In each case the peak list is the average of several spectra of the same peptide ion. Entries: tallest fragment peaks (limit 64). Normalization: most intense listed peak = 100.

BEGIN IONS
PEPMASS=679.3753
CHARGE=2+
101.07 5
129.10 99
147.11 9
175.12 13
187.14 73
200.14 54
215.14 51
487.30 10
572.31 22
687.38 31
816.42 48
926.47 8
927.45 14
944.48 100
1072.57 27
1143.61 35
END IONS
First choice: TLAKQEAEQLAR, confident
Modified residues: none
Formula: C57H100N18O20
Intensity explained: 82%
Order taken from the database: T1-L2, A7-E8, Q9-A11
Assignments:
y(1): 175.12
y(4): 487.30
y(6): 687.38
y(7): 816.42
y(8): 944.48
y(9): 1072.57
y(10): 1143.61
y(10)²⁺: 572.31
b(2): 215.14
y(8)-H2O: 926.47
y(8)-NH3: 927.45
a(2): 187.14
internal-AK: 200.14
immonium Q: 101.07

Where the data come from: organism=Escherichia coli. Fragmentation type: HCD.